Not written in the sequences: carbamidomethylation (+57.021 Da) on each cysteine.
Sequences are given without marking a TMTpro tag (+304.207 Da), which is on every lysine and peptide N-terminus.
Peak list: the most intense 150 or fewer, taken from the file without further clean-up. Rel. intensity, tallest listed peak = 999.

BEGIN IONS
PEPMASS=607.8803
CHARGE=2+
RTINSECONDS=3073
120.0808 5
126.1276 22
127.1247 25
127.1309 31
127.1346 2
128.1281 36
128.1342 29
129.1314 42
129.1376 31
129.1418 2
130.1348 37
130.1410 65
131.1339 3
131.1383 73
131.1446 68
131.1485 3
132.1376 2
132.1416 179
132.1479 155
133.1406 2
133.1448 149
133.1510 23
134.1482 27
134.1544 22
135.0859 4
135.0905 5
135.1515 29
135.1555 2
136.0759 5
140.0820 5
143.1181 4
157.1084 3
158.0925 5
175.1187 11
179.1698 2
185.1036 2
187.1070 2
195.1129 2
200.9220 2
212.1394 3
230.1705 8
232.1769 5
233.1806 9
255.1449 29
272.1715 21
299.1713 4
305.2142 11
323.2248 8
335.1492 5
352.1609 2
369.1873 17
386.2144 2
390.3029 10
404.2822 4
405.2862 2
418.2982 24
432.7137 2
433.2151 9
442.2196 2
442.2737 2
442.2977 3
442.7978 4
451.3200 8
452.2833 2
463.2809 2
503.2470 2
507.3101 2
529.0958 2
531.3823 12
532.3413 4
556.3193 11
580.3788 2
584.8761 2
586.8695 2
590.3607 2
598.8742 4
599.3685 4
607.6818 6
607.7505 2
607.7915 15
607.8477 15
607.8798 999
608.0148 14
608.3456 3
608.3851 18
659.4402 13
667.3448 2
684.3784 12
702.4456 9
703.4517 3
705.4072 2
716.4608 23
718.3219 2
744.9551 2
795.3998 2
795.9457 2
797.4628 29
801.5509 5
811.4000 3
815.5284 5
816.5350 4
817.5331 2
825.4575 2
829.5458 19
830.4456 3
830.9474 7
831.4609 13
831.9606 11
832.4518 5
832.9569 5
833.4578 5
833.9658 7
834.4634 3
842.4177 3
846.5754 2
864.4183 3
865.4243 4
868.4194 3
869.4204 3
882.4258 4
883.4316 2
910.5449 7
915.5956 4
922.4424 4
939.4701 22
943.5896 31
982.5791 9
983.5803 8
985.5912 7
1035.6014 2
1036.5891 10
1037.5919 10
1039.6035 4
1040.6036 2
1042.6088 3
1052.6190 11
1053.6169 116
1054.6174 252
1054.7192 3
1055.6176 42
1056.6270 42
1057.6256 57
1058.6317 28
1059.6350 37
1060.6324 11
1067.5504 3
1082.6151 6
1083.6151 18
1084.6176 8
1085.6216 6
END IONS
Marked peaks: y1 +R (175.1187) | y2 +P (272.1715) | y3 +N (386.2144) | y5 +GI (556.3193) | y6 +Q (684.3784) | y7 +L (797.4628) | b1 +L (418.2982) | b2 +L (531.3823) | b3 +Q (659.4402) | b4 +G (716.4608) | b5 +I (829.5458) | b6 +N (943.5896) | y1-18 (157.1084) | y1-17 (158.0925) | y2-17 (255.1449) | y3-17 (369.1873) | a1 (390.3029) | a5 (801.5509) | a6 (915.5956) | precursor-18(2+) (598.8742) | precursor-17(2+) (599.3685) | precursor(2+) (607.8798) | int. LQG (299.1713) | intact tag (305.2142) | tag reporter (126.1276) | tag reporter (127.1247) | tag reporter (127.1309) | tag reporter (127.1346) | tag reporter (128.1281) | tag reporter (128.1342) | tag reporter (129.1314) | tag reporter (129.1376) | tag reporter (129.1418) | tag reporter (130.1348) | tag reporter (130.1410) | tag reporter (131.1339) | tag reporter (131.1383) | tag reporter (131.1446) | tag reporter (131.1485) | tag reporter (132.1376) | tag reporter (132.1416) | tag reporter (132.1479) | tag reporter (133.1406) | tag reporter (133.1448) | tag reporter (133.1510) | tag reporter (134.1482) | tag reporter (134.1544) | tag reporter (135.1515) | tag reporter (135.1555) | precursor(2+) iso1 (608.3851)
Best candidate: LLQGINPR
P(correct): 99%
Modified residues: only the fixed ones
Chemical formula: C48[13C]7H96N14[15N]2O14
Calculated mass: 1213.7467 Da
Mass error: -0.6 ppm
Intensity explained: 70%
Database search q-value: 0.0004
From protein: MKIAA0225 protein (Nup205, Q6ZQG1)
Taxon: Mus musculus
Peptide ends: one end was not made by the enzyme
Order not shown by the fragments: none

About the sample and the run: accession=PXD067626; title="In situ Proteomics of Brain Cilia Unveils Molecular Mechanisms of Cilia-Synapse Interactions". Source organism: Mus musculus. Conditions of this sample: extract: streptavidin-enriched biotinylated proteins; fraction: fraction 10. The peptides come from proteins digested with trypsin. Fragmentation = HCD.